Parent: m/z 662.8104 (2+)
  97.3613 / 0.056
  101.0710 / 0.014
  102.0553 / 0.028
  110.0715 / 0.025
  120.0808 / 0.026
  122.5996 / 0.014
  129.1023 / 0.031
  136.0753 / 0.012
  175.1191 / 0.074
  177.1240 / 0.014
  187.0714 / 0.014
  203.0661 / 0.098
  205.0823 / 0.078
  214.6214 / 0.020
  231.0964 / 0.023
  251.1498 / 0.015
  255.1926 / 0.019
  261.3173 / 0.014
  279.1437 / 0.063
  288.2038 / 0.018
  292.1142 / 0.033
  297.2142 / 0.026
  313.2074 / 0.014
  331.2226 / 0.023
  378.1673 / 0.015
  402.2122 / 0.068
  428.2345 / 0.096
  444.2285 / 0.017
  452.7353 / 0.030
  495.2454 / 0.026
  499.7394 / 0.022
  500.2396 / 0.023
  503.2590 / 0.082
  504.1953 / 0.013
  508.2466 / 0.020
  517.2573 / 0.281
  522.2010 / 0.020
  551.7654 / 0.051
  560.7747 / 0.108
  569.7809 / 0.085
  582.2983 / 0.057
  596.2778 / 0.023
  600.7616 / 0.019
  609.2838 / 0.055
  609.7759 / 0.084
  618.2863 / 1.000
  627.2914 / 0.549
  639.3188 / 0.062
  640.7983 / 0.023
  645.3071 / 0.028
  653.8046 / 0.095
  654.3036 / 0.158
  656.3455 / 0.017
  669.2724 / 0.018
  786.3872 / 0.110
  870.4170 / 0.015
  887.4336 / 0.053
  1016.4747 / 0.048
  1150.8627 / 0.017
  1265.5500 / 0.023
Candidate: RRDEVFTESDA
P(correct): 0.99
Modified residues: none; Chemical formula: C54H85N17O22; Mass error: +0.6 ppm; Matched intensity: 65%; Bonds covered: 8 of 10; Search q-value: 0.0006; Protein's organism: Paracoccus denitrificans; Observed mass: 1323.606 Da; Order not shown by the fragments: E4-V5
Marked peaks: 205.08: y2, 292.11: y3, 522.20: y5, 669.27: y6, 313.21: b2, 428.23: b3, 656.35: b5, 402.21: b6++, 452.74: b7++, 517.26: b8++, 560.77: b9++, 618.29: b10++, 187.07: y2-H2O, 504.20: y5-H2O, 639.32: b5-NH3, 786.39: b6-NH3, 887.43: b7-NH3, 1016.47: b8-NH3, 508.25: b8-H2O++, 551.77: b9-H2O++, 609.28: b10-H2O++, 609.78: b10-NH3++, 653.80: p-H2O++, 654.30: p-NH3++, 203.07: internal SD, 231.10: internal TE, 378.17: internal FTE, 102.06: immonium E, 120.08: immonium F

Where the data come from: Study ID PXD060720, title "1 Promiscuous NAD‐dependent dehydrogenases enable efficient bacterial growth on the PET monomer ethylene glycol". Taxon: Paracoccus denitrificans SD1. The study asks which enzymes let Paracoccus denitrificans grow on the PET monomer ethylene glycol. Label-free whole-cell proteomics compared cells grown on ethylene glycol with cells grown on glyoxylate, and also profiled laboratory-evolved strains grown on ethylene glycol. Sample conditions: material: cells. Digestion: trypsin. Fragmentation: HCD; instrument: Orbitrap Exploris 480.